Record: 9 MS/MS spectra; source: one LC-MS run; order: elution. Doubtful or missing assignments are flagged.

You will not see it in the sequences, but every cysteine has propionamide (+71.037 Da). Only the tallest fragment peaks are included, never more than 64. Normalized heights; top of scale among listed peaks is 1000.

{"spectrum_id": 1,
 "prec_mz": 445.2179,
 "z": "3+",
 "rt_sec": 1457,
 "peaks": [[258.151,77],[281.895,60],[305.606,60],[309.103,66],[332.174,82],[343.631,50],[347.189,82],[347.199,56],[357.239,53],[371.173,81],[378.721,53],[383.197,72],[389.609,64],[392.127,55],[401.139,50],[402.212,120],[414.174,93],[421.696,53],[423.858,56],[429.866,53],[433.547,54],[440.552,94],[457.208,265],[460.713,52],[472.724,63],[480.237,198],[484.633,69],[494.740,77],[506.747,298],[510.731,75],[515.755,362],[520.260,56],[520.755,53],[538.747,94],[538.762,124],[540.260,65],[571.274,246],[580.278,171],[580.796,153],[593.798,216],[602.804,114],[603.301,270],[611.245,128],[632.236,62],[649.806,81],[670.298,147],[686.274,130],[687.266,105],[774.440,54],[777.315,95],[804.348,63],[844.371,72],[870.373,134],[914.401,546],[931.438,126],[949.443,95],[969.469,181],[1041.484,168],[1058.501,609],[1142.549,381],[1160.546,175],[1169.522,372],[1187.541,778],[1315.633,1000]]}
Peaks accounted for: none made
Putative peptide: no peptide assigned
Neutral mass: 1332.632 Da

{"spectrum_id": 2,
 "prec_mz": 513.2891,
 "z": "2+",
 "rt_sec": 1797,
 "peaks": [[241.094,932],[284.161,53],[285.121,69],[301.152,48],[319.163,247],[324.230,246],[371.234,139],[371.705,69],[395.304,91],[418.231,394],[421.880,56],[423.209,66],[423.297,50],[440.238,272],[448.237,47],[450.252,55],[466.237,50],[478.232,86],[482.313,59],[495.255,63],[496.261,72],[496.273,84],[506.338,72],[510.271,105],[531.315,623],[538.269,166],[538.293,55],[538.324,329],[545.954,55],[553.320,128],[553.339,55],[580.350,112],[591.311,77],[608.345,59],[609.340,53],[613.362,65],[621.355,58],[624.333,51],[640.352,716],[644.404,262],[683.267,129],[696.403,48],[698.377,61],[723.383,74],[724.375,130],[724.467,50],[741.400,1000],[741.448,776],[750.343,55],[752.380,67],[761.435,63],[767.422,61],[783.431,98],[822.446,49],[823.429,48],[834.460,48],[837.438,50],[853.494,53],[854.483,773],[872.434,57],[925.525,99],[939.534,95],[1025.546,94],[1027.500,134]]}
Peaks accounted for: none made
Putative peptide: no confident match
Neutral mass: 1024.564 Da

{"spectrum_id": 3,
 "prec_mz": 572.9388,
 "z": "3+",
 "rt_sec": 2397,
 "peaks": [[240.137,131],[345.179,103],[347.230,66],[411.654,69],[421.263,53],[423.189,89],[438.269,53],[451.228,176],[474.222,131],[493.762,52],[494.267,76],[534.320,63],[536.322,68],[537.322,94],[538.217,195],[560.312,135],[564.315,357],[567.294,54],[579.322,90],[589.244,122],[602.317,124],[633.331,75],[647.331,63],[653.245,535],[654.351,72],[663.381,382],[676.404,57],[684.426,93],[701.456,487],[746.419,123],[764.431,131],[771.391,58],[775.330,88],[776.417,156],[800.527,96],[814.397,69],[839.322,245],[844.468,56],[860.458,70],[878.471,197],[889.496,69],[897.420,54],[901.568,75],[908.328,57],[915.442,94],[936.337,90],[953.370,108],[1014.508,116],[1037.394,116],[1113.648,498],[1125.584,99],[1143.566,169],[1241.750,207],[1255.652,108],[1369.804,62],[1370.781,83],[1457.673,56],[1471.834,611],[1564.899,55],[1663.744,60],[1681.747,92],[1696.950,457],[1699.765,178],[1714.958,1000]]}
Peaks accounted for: none made
Putative peptide: unidentified
Neutral mass: 1715.795 Da

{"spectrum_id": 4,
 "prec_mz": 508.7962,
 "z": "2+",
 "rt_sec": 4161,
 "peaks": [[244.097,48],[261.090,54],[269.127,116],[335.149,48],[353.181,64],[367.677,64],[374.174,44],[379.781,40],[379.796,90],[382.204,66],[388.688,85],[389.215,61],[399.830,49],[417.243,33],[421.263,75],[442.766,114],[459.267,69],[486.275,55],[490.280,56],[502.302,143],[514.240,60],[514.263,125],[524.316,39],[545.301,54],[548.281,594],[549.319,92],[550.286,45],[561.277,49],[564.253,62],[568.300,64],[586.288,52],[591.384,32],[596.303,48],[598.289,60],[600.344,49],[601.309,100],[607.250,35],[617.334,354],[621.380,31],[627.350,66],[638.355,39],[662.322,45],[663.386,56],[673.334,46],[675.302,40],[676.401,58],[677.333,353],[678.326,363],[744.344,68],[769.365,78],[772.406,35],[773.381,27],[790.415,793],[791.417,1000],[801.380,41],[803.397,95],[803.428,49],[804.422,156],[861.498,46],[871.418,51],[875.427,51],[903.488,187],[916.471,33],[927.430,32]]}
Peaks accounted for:
- 417.243: y(3)
- 548.281: y(4)
- 677.333: y(5)
- 790.415: y(6)
- 903.488: y(7)
- 600.344: b(5)
- 772.406: y(6)-18
- 773.381: y(6)-17
- 374.174: internal IEM
Putative peptide: LIIEMLER
Confidence: 0.90
Mass error: +4.2 ppm; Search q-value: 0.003; Neutral mass: 1015.578 Da

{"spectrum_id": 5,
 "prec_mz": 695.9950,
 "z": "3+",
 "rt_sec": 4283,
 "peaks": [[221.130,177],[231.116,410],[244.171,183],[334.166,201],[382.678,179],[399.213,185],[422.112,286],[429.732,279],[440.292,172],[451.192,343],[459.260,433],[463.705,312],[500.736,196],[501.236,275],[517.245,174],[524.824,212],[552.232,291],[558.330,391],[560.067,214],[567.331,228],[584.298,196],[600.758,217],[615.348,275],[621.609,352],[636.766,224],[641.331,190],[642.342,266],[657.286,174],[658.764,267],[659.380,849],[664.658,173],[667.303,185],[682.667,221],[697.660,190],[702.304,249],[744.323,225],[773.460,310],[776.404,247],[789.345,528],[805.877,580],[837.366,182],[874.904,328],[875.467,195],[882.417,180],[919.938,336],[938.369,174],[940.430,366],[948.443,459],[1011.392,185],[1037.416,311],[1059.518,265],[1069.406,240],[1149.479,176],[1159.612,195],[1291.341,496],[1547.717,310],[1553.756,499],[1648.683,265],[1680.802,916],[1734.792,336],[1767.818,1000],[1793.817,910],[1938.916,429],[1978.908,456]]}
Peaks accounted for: none made
Putative peptide: no reliable match
Neutral mass: 2084.963 Da

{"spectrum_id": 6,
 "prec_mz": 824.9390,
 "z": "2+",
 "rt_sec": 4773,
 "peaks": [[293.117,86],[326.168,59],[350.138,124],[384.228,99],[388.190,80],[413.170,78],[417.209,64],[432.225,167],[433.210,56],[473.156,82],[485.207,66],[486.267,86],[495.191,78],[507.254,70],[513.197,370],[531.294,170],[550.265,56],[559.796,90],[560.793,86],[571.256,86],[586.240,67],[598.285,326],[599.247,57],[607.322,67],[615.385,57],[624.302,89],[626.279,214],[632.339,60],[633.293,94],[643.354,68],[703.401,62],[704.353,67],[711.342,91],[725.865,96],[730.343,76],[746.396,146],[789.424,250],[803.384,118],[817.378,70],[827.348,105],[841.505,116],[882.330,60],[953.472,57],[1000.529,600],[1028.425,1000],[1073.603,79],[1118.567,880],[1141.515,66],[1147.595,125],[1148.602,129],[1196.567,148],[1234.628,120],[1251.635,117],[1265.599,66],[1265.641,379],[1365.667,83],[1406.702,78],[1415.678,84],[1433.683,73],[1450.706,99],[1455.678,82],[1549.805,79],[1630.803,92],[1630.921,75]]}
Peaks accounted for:
- 746.396: y(6)
- 1118.567: y(9)
- 559.796: y(9)^2
- 1265.641: y(10)
- 1450.706: y(12)
- 725.865: y(12)^2
- 1549.805: y(13)
- 384.228: b(4)
- 531.294: b(5)
- 1433.683: y(12)-17
- 432.225: internal VGQF
- 730.343: internal PFQDIE
Putative peptide: VVGQFPFQDIELEK
Confidence: 0.75
Neutral mass: 1647.863 Da
Probably mixed in: IAVMSFPAEGVESALK, 2+, precursor 824.94. Ions: y(7) 703.401, y(10) 1000.529, y(11) 1147.595, y(12) 1234.628, y(13) 1365.667

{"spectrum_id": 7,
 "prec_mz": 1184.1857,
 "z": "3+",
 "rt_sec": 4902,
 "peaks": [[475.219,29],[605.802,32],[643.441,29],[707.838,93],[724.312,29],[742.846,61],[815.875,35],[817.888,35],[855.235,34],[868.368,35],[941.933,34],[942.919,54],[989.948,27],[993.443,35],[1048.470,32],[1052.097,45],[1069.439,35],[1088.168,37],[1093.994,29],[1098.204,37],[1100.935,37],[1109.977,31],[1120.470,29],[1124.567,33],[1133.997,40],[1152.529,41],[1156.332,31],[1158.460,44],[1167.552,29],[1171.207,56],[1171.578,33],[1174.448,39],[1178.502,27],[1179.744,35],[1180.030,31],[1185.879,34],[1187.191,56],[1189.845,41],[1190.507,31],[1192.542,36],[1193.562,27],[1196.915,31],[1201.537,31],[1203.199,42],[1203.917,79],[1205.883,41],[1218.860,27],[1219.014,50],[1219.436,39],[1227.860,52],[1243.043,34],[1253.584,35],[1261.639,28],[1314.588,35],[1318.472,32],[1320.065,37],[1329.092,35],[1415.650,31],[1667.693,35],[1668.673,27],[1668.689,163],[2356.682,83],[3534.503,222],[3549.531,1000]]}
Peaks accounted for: none made
Putative peptide: no reliable match
Neutral mass: 3549.535 Da

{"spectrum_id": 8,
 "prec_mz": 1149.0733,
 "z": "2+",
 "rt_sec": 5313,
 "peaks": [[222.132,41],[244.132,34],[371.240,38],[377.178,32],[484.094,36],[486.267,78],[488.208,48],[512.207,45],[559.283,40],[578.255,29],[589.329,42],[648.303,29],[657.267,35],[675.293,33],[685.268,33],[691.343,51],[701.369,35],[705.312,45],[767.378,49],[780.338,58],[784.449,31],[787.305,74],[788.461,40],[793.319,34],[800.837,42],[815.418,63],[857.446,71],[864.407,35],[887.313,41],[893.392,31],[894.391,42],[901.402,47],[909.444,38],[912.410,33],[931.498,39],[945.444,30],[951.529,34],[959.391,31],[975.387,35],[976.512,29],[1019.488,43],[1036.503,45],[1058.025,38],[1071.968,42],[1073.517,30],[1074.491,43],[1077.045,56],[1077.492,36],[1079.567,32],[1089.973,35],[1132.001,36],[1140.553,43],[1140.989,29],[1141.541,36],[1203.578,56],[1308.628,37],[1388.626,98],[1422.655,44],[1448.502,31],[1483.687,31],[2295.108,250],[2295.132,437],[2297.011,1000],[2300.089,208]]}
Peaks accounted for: none made
Putative peptide: no confident match
Neutral mass: 2296.132 Da

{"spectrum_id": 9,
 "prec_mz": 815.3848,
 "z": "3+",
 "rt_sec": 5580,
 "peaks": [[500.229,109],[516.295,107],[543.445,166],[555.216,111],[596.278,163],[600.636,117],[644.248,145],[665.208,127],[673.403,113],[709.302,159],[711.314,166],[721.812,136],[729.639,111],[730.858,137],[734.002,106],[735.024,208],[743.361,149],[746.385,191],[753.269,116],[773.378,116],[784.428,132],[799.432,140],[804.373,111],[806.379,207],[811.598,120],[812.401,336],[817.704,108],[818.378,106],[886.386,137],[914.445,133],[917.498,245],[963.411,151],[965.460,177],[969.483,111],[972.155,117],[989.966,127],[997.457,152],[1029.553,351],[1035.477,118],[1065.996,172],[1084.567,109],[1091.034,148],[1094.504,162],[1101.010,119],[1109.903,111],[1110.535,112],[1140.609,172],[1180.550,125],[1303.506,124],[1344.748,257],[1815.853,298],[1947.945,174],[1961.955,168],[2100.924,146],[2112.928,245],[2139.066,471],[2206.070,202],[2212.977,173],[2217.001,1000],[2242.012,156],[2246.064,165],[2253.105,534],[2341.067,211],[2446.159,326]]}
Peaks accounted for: none made
Putative peptide: none found
Neutral mass: 2443.133 Da

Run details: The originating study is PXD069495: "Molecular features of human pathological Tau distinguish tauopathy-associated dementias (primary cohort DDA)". Sample: Homo sapiens. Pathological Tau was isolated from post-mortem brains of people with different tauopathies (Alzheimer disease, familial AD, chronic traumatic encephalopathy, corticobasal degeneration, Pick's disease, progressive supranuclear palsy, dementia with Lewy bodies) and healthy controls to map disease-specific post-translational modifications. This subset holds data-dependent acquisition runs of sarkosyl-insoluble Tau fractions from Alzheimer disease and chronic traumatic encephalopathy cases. Conditions of this sample: material: cerebral cortex; clinical group: chronic traumatic encephalopathy; extract: sarkosyl-insoluble fraction. The enzyme used for digestion was trypsin. The mass spectrometer used for acquisition was timsTOF Pro.